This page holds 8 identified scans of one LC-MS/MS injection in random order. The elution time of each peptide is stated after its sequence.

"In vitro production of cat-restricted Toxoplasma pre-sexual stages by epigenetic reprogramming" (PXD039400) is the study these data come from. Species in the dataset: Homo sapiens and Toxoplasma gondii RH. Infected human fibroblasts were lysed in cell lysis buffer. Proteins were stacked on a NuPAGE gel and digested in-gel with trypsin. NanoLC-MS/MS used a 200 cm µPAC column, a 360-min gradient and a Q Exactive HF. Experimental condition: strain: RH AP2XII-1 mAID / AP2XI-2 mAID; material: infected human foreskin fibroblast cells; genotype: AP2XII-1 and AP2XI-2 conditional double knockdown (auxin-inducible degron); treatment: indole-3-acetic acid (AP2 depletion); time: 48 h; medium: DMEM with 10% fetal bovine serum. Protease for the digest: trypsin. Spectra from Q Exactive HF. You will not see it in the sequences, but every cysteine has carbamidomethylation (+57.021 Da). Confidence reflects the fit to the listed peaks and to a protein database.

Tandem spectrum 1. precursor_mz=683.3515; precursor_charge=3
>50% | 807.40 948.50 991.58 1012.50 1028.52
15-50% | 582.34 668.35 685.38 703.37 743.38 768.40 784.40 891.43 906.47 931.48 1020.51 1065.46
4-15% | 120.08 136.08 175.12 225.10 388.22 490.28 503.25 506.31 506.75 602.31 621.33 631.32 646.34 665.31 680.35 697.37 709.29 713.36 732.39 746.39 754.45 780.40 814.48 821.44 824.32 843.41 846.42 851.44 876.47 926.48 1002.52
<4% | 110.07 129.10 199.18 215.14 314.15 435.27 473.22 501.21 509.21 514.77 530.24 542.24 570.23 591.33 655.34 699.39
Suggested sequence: RSFVTTDVNPFYDAFIR
Reliability: high, 99%
Alternatives: none
Assignments:
120.08	immonium F
136.08	immonium Y
175.12	y1
435.27	y3
490.28	b4
506.31	y4
514.77	y8++
591.33	b5
621.33	y5
784.40	y6
807.40	b7
906.47	b8
931.48	y7
1020.51	b9
1028.52	y8
Probable second peptide in the scan: FGIVEGLMTTVHAM(+15.99)TANQLTVDGPSK, 4+, precursor 684.10. Ions: y4 388.22, y5 503.25, y6 602.31, y7 703.37
Elution time: 236.8 minutes

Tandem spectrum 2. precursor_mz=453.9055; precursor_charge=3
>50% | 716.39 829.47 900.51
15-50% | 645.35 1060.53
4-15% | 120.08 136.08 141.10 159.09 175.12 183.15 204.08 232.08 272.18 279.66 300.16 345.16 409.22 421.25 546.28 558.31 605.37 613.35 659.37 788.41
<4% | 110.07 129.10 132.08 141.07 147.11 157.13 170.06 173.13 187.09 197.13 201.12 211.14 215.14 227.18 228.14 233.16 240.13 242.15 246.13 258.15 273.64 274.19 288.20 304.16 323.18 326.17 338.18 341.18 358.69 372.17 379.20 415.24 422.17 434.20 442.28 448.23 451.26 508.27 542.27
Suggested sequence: LWCALASHFVR
Reliability: high, 99%
Alternatives: none
Assignments:
110.07	immonium H
120.08	immonium F
159.09	immonium W
175.12	y1
204.08	int CA-CO
232.08	int CA
272.18	a2
274.19	y2
279.66	y4++
323.18	y5++
345.16	int CAL
358.69	y6++
372.17	int SHF
409.22	int LASH
415.24	y7++
421.25	y3
448.23	precursor-NH3+++
558.31	y4
645.35	y5
716.39	y6
829.47	y7
900.51	y8
1060.53	y9
Elution time: 148.0 minutes

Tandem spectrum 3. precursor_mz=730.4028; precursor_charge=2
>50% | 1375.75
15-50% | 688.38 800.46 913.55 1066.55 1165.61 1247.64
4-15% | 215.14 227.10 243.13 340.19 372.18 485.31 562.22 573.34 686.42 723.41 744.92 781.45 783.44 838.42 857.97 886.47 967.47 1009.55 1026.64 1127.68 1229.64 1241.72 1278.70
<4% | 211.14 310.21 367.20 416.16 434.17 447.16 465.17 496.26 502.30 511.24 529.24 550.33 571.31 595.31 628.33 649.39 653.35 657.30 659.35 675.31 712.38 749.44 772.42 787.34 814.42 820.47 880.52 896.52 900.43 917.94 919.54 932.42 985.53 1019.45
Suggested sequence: SMNTLLNLAGNAIK
Reliability: high, 99%
Alternatives: none
Assignments:
416.16	b4-H2O
434.17	b4
502.30	y5
529.24	b5-H2O
573.34	y6
686.42	y7
783.44	y8-NH3
800.46	y8
896.52	y9-NH3
913.55	y9
1026.64	y10
1127.68	y11
1241.72	y12
Probable second peptide in the scan: IEEVPELPLVVEDKVEGYK, 3+, precursor 729.06. Ions: b2 243.13, y3 367.20, b3 372.18, y5 595.31, y6 723.41, y8 967.47, y9 1066.55, y10 1165.61, y11 1278.70, y12 1375.75
Elution time: 211.9 minutes

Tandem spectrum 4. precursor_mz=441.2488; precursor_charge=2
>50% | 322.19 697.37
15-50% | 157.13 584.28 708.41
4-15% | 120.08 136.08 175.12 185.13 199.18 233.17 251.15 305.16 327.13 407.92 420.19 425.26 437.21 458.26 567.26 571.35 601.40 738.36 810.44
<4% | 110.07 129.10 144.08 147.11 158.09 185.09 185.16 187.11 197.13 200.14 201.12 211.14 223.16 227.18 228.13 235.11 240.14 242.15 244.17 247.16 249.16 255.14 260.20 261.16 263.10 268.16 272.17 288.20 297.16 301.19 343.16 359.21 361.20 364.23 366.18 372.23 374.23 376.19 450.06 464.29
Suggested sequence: ALLFDFR
Reliability: high, 99%
Alternatives: none
Assignments:
120.08	immonium F
157.13	a2
158.09	y1-NH3
175.12	y1
185.13	b2
199.18	int LL-CO
227.18	int LL
233.17	int LF-CO
235.11	int FD-CO
261.16	int LF
263.10	int FD
305.16	y2-NH3
322.19	y2
376.19	int LFD
420.19	y3-NH3
437.21	y3
567.26	y4-NH3
584.28	y4
697.37	y5
Elution time: 177.8 minutes

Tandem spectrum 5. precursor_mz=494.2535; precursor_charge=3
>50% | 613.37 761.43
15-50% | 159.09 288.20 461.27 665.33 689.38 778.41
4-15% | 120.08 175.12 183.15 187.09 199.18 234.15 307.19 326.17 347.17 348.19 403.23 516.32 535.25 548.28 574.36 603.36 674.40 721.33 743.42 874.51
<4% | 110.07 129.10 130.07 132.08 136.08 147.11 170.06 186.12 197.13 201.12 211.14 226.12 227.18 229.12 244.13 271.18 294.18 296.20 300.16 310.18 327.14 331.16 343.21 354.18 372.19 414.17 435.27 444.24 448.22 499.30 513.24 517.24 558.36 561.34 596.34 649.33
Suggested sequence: DKQYWADLLNSK
Reliability: high, 99%
Alternatives: none
Assignments:
129.10	y1-H2O
136.08	immonium Y
147.11	y1
159.09	immonium W
226.12	b2-H2O
234.15	y2
244.13	b2
300.16	int ADL
331.16	y3-NH3
348.19	y3
354.18	b3-H2O
372.19	b3
444.24	y4-NH3
461.27	y4
517.24	b4-H2O
535.25	b4
574.36	y5
689.38	y6
721.33	b5
Probable second peptide in the scan: LLSAFLPAR, 2+, precursor 494.30. Ions: y1 175.12, b2 227.18, y3 343.21, y5 603.36, y6 674.40, y7 761.43
Elution time: 134.8 minutes

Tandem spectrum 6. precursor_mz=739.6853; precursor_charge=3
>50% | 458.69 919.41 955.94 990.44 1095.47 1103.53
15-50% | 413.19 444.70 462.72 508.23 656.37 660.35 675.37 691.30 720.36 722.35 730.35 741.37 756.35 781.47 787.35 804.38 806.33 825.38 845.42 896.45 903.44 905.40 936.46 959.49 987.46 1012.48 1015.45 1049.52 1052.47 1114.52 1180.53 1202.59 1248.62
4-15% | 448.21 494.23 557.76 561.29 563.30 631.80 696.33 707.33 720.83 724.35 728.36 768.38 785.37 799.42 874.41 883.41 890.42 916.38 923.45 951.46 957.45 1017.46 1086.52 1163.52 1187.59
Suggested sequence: M(+15.99)RHDTVCVVLADQDLDEGK
Reliability: high, 99%
Alternatives: none
Assignments:
448.21	y4
458.69	b7++
508.23	b8++
557.76	b9++
561.29	y5
707.33	b12++
722.35	y13-H2O++
756.35	b6
787.35	y7-NH3
804.38	y7
916.38	b7
919.41	y8
957.45	y17++
987.46	a8
990.44	y9
1015.45	b8
1086.52	a9
1103.53	y10
1114.52	b9
1202.59	y11
Elution time: 74.5 minutes

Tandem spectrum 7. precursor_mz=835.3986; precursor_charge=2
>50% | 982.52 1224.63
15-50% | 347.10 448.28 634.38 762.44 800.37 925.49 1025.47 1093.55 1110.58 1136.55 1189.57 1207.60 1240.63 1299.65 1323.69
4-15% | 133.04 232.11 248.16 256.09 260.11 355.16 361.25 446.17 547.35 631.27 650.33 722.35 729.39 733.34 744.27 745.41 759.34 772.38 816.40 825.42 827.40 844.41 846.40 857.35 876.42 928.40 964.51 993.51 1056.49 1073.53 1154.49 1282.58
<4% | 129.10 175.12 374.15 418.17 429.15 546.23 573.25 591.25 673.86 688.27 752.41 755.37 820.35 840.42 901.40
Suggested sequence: DACVNQGYQSVSLTK
Reliability: high, 99%
Alternatives: none
Assignments:
129.10	y1-H2O
133.04	immonium C(cam)
232.11	int CV-CO
248.16	y2
260.11	int CV
347.10	b3
361.25	y3
374.15	int CVN
418.17	a4
446.17	b4
448.28	y4
547.35	y5
634.38	y6
688.27	b6
745.41	y7-NH3
762.44	y7
925.49	y8
964.51	y9-H2O
982.52	y9
1093.55	y10-NH3
1110.58	y10
1207.60	y11-NH3
1224.63	y11
1323.69	y12
Elution time: 57.2 minutes

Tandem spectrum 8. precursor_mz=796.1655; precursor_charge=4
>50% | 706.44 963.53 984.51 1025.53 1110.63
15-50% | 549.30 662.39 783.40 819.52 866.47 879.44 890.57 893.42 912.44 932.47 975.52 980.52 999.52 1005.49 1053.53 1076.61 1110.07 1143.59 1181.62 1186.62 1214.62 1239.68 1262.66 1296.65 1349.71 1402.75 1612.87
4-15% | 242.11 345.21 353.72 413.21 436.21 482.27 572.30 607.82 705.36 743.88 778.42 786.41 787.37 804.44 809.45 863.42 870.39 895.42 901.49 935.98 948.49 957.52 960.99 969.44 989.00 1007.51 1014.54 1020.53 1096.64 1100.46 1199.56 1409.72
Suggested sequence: GGAGPPRPPGLGEAPLGVDHSGELPGFLLSSSR
Reliability: high, 99%
Alternatives: none
Assignments:
436.21	y4
482.27	y9++
549.30	y5
572.30	b13++
607.82	b14++
662.39	y6
743.88	y14++
809.45	y7
866.47	y8
879.44	y17++
935.98	y18++
957.52	b11
963.53	y9
975.52	y19-H2O++
980.52	y29+++
984.51	y19++
989.00	b22++
999.52	y30+++
1014.54	b12
1053.53	b23++
1076.61	y10
1110.07	b24++
1143.59	b13
1214.62	b14
1262.66	y12
1349.71	y13
Probable second peptide in the scan: TTGIVMDSGDGVTHTVPIYEGYALPHAILR, 4+, precursor 796.66. Ions: y6 706.44, y7 819.52, y11 1239.68, y12 1402.75
Elution time: 219.4 minutes